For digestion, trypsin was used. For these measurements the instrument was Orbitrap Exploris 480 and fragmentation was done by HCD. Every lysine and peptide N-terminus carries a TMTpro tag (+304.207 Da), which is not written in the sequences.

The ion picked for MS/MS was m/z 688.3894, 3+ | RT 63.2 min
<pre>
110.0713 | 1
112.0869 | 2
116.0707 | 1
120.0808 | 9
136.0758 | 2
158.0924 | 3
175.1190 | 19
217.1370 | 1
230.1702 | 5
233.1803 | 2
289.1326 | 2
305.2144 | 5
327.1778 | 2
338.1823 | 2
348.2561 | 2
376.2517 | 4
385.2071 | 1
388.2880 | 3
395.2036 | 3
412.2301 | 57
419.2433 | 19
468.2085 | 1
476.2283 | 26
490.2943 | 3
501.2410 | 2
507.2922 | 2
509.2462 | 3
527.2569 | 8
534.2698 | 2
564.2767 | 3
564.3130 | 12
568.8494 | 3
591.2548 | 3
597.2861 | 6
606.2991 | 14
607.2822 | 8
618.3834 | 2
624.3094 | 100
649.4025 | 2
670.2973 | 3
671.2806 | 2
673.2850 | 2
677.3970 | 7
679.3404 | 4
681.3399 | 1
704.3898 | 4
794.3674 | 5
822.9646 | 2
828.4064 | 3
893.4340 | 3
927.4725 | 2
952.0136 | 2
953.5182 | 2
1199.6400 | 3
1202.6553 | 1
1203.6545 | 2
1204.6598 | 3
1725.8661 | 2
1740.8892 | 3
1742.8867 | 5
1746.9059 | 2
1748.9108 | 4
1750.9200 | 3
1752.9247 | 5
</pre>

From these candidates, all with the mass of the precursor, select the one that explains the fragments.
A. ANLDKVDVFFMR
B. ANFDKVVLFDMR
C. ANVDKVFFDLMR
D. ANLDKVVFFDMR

Final answer: C, ANVDKVFFDLMR. Matching b and y ions: 3 for A, 4 for B, 12 for C and 3 for D.

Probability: 99%
Ion assignments: 175.1190 y1, 419.2433 y3, 534.2698 y4, 681.3399 y5, 828.4064 y6, 927.4725 y7, 376.2517 b1, 490.2943 b2, 704.3898 b4, 568.8494 b5^2, 618.3834 b6^2, 822.9646 b9^2, 158.0924 y1-NH3, 289.1326 y2-NH3, 348.2561 a1, 112.0869 imm(R-NH3), 120.0808 imm(F), 305.2144 tag ion